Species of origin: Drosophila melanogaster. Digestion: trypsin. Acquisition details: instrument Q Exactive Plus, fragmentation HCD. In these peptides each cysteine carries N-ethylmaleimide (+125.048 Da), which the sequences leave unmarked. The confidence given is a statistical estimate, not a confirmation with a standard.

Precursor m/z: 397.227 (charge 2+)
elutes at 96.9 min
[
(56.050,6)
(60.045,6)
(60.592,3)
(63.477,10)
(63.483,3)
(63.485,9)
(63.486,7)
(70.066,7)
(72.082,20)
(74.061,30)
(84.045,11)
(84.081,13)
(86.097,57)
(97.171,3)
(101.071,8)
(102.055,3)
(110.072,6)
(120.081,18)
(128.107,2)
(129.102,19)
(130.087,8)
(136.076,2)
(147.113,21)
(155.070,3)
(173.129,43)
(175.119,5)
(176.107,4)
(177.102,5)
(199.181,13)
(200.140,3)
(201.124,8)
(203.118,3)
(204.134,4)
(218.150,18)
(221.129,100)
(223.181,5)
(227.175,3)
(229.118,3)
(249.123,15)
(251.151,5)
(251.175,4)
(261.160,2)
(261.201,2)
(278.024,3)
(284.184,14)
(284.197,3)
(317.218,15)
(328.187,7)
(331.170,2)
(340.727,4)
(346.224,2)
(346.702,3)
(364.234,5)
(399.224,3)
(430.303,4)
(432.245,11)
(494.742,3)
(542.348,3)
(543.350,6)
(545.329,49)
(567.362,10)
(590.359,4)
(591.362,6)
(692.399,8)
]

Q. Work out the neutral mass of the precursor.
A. 792.439 Da; that is (m/z − 1.00728) times 2.

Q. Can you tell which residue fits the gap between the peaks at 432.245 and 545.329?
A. The residue matching the gap of 113.084 is leucine or isoleucine (L/I), residue mass 113.084.

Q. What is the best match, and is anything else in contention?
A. TFLPSTK (0.90)

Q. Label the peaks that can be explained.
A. 60.045 = imm. S; 70.066 = imm. P; 74.061 = a1; 84.081 = imm. K-NH3; 86.097 = imm. L/I; 120.081 = imm. F; 129.102 = y1-H2O; 130.087 = y1-NH3; 147.113 = y1; 221.129 = a2; 249.123 = b2; 261.160 = FL internal; 346.702 = y6(2+); 399.224 = LPST internal; 432.245 = y4; 545.329 = y5; 692.399 = y6

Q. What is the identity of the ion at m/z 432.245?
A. m/z 432.245 represents y4, namely the last 4 residues (PSTK), charge 1+.

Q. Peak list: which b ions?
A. b2.

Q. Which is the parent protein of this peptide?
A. LD44720p (Dmel\CG7530, Q9VFG7), residues 98 to 104.

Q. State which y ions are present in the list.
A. y1, y4, y5 and y6.